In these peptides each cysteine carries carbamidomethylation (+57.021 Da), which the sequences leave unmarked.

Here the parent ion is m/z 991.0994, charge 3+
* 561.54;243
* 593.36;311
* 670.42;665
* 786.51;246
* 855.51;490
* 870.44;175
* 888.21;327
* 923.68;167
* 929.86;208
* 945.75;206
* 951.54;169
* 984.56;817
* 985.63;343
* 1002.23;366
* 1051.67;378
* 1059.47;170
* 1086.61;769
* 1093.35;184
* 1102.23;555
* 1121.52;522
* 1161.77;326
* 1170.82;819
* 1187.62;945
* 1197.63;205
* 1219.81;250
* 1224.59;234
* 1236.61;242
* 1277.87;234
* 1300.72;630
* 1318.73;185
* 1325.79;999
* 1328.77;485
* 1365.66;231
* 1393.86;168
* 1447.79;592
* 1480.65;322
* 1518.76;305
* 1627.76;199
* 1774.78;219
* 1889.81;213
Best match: NAMTDVHTVLDFFDEDHEFDEAAFR (99%)
PTMs: none
Monoisotopic mass: 2970.2767 Da
Share of listed intensity explained: 61%
Bond coverage: 17 of 24
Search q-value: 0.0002
Precursor neutral mass: 2970.276 Da
Order taken from the database: N1-A2, M3-T4, D5-V6, F19-D20, E21-A23, F24-R25
Fragment ions: [(593.36, "y5"), (855.51, "y7"), (984.56, "y8"), (1121.52, "y9"), (561.54, "y9 2+"), (1236.61, "y10"), (1365.66, "y11"), (1480.65, "y12"), (1627.76, "y13"), (1774.78, "y14"), (888.21, "y14 2+"), (1889.81, "y15"), (945.75, "y15 2+"), (1002.23, "y16 2+"), (1051.67, "y17 2+"), (1102.23, "y18 2+"), (1170.82, "y19 2+"), (1277.87, "y21 2+"), (1393.86, "y23 2+"), (929.86, "y23 3+"), (870.44, "b8"), (1197.63, "b11"), (1325.79, "b23 2+"), (951.54, "b9-H2O"), (1093.35, "y18-H2O 2+ or y18-NH3 2+"), (985.63, "y8 isotope")]

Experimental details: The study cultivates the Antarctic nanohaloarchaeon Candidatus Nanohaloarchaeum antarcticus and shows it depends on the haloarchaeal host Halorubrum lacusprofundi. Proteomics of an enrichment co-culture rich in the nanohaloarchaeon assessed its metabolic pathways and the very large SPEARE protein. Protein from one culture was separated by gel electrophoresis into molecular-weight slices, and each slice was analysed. Experimental condition: run type: fraction series; organism: Candidatus Nanohaloarchaeum antarcticus with Halorubrum lacusprofundi (enrichment co-culture); material: cells (whole cell protein extract); extract: SDS-PAGE gel slice, in-gel trypsin digest; fraction: gel slice 52-95 kDa. The proteins had been digested by trypsin. The measurements were made on Orbitrap Fusion Lumos. MS2 resolution: low (0.5 m/z tolerance).